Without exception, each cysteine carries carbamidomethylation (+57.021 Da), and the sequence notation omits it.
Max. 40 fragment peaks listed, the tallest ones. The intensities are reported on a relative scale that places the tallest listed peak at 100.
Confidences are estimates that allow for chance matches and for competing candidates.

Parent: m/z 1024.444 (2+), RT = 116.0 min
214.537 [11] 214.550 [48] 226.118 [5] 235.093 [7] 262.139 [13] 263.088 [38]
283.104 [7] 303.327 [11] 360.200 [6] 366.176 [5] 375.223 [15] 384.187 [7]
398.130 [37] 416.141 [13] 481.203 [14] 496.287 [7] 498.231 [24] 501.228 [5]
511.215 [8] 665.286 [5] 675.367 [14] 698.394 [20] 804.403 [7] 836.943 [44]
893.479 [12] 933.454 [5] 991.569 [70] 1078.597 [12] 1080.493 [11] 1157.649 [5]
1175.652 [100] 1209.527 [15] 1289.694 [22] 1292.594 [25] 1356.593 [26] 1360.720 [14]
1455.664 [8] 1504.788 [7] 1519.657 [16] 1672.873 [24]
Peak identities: 262.139 y(2); 375.223 y(3); 675.367 y(6); 804.403 y(7); 933.454 y(8); 1080.493 y(9); 1209.527 y(10); 1356.593 y(11); 1519.657 y(12); 416.141 b(4); 1292.594 y(11)-CH4SO; 1455.664 y(12)-CH4SO; 283.104 b(3)-H2O; 398.130 b(4)-H2O; 511.215 b(5)-H2O
Hits:
- EGNDLYFEM(ox)EESNVLDK: near certain
Modified residues: oxidation on M9
Calculated mass: 2046.8728 Da
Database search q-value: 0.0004
Precursor neutral mass: 2046.873 Da
Order taken from the database: E1-D4, S12-V14, D16-K17
Likely interfering peptide: MMIPAGSANPSPPVGPALGQR, charge 2, m/z 1024.53; its peaks: 263.088 b(2); 360.200 y(3); 698.394 y(7); 991.569 y(10); 1078.597 y(11); 1175.652 y(12); 1289.694 y(13); 1504.788 y(16); 1672.873 y(18)

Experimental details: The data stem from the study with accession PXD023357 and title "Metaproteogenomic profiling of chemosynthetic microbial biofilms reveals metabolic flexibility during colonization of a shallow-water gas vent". Sample conditions: organism: microbial mat metagenome (Epsilon- and Gammaproteobacteria); material: filamentous microbial biofilm; setting: shallow-water marine gas vent, about 3 m depth; extract: total protein, Laemmli buffer and urea, in-gel trypsin digest; method: label-free nanoLC-MS/MS, C18, Q Exactive HF, data-dependent acquisition. Protein cleavage by trypsin.